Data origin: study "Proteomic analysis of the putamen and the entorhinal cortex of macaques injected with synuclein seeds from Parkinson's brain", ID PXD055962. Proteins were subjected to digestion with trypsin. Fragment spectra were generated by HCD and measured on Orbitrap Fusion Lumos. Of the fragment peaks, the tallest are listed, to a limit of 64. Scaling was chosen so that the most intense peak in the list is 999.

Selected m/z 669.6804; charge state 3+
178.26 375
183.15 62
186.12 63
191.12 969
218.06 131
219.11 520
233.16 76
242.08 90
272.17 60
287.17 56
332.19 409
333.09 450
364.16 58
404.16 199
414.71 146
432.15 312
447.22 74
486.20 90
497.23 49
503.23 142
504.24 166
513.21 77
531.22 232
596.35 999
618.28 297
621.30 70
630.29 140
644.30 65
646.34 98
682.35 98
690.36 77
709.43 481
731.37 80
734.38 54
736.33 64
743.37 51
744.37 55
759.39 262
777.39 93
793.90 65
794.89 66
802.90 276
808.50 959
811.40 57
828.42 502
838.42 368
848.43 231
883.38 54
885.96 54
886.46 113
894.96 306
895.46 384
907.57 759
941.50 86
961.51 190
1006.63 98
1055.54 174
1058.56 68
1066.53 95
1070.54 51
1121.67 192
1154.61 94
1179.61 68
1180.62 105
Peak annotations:
mz,ion
447.22,y4
504.24,y5 +G
618.28,y6 +N
731.37,y7 +I
828.42,y8 +P
414.71,y8 2+
941.50,y9 +L
1055.54,y10 +N
1154.61,y11 +V
646.34,y12 2+ +H
759.39,y14 2+ +PE
802.90,y15 2+ +S
894.96,y17 2+ +LA
219.11,b2 +AF
332.19,b3 +L
1066.53,b10
1179.61,b11 +L
838.42,b16 2+
793.90,y15-H2O 2+
885.96,y17-H2O 2+
886.46,y17-NH3 2+
191.12,a2
364.16,internal PEH
497.23,internal PINGN[Deamidated]
690.36,internal PEHVNL
895.46,y17 2+ iso1
Top candidate: AFLASPEHVNLPINGN[Deamidated]GKQ 0.85; or AFLASPEHVNLPINGNGKQ[Deamidated] 0.10
Mods: deamidation on N16; Calculated mass: 2006.0221 Da; Precursor mass error: -1.4 ppm; Explained intensity: 44%; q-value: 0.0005; Stretches of unproven order: A1-F2, P6-E7, G17-Q19